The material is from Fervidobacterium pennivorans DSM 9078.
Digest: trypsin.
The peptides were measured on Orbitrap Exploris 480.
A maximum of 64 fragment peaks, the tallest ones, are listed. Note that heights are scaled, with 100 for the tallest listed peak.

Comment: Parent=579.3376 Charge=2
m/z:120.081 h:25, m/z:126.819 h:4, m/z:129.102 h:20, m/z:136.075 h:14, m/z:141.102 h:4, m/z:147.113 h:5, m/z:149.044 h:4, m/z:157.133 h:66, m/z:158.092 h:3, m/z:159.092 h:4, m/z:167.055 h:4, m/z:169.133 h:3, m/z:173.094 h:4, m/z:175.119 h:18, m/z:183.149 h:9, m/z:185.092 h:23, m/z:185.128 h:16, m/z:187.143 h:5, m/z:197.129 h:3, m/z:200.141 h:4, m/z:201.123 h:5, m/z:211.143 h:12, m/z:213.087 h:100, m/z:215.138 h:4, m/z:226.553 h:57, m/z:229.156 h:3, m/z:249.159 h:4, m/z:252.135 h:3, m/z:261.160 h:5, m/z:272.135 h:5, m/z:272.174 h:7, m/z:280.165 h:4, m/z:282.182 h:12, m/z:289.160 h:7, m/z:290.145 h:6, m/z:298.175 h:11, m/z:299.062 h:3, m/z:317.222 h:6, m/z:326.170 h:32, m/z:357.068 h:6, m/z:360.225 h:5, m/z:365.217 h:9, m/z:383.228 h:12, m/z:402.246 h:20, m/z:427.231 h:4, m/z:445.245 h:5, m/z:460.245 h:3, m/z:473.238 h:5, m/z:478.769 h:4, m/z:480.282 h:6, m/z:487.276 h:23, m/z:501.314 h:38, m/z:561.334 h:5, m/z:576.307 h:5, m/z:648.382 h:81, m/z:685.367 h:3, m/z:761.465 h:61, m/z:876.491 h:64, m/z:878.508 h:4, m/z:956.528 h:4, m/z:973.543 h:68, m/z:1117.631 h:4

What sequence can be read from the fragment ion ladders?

The precursor at m/z 579.3376, charge 2+, has a neutral mass of 1156.661 Da.

y ladder (C-terminus first), start = water + proton (19.018):
y1 175.119: +156.101 = R
y2 289.160: +114.041 = N
y3 402.246: +113.086 = L/I
y4 501.314: +99.068 = V
y5 648.382: +147.068 = F
y6 761.465: +113.083 = L/I
y7 876.491: +115.026 = D
y8 973.543: +97.052 = P
Interval from the last y ion to the full peptide (MH+): 184.12 = maybe A + L/I; order not shown

b series, N-terminal end first, starting from the mass of a proton (1.007):
b2 185.128: +184.121 = maybe A + L/I; order not shown
b3 282.182: +97.054 = P

Result: [184.121]PDLFVLNR, incomplete where a mass is shown. Each L may be isoleucine.

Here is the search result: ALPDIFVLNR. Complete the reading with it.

- AL: calculated 184.121, observed 184.121
Peptide mass: 1156.660 Da (calculated).

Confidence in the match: 0.99
Assigned peaks: 175.119: y_1 +R, 289.160: y_2 +N, 402.246: y_3 +L, 501.314: y_4 +V, 648.382: y_5 +F, 761.465: y_6 +I, 876.491: y_7 +D, 973.543: y_8 +P, 487.276: y_8²⁺, 185.128: b_2 +AL, 282.182: b_3 +P, 158.092: y_1-NH3, 272.135: y_2-NH3, 157.133: a_2, 183.149: internal LP-CO, 185.092: internal PD-CO, 211.143: internal LP, 213.087: internal PD, 261.160: internal IF, 326.170: internal LPD, 360.225: internal IFV, 473.238: internal PDIF, 120.081: immonium F